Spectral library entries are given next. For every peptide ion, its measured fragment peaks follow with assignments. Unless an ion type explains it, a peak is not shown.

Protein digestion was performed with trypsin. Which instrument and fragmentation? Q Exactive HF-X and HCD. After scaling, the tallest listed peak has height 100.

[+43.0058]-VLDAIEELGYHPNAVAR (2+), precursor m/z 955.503
- [442.23,100] "b4"
- [627.36,96] "y6"
- [984.51,81] "y9"
- [371.20,57] "b3"
- [555.32,41] "b5"
- [175.12,41] "y1"
- [1355.68,39] "y12"
- [764.42,36] "y7"
- [946.99,32] "prec-NH3++"
- [1097.59,30] "y10"
- [1226.64,29] "y11"
- [256.17,29] "b2"
- [143.08,27] "b1"
- [300.16,25] "int LDA"
- [927.49,23] "y8"
- [884.97,23] "y16++ isotope"
- [770.42,20] "y14++"
- [246.16,20] "y2"
- [684.37,19] "b6"
- [884.46,18] "y16++"
- [115.09,14] "a1"
- [136.08,13] "Y immonium"
Conf.: 90%

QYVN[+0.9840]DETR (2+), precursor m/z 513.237
- [635.27,100] "y5"
- [504.23,73] "prec-H2O++"
- [734.34,59] "y6"
- [276.17,31] "y2"
- [136.08,31] "Y immonium"
- [520.24,31] "y4"
- [175.12,27] "y1"
- [274.12,26] "b2-H2O"
- [264.14,25] "a2"
- [405.22,24] "y3"
- [373.19,10] "b3-H2O"
- [158.09,9] "y1-NH3"
- [488.22,8] "b4-H2O"
- [292.13,8] "b2"
- [617.26,7] "y5-H2O"
- [367.67,7] "y6++"
- [618.24,7] "y5-NH3"
- [101.07,7] "a1"
- [897.40,6] "y7"
Conf.: 99%

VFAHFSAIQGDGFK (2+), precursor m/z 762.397
- [110.07,100] "H immonium"
- [1069.54,96] "y10"
- [922.47,91] "y9"
- [603.81,89] "y11++"
- [351.21,68] "y3"
- [455.25,53] "b4"
- [427.25,52] "a4"
- [120.08,51] "F immonium"
- [209.11,49] "int AH"
- [247.15,48] "b2"
- [219.15,45] "a2"
- [147.11,41] "y1"
- [523.26,37] "y5"
- [639.33,33] "y12++"
- [356.18,31] "int FAH"
- [602.32,30] "b5"
- [181.11,28] "int AH-CO"
- [285.14,27] "int HF"
- [129.10,27] "y1-H2O"
- [651.32,23] "y6"
- [574.32,22] "a5"
- [835.44,22] "y8"
- [712.86,21] "y13++"
- [764.40,19] "y7"
- [1206.60,18] "y11"
- [130.09,17] "y1-NH3"
- [1277.64,15] "y12"
- [760.39,15] "b7"
- [634.29,15] "y6-NH3"
- [257.14,15] "int HF-CO"
- [873.47,14] "b8"
- [294.18,12] "y2"
- [689.35,11] "b6"
- [594.80,10] "y11-H2O++"
- [1173.58,9] "b11"
- [466.24,9] "y4"
- [318.19,9] "b3"
Conf.: 99%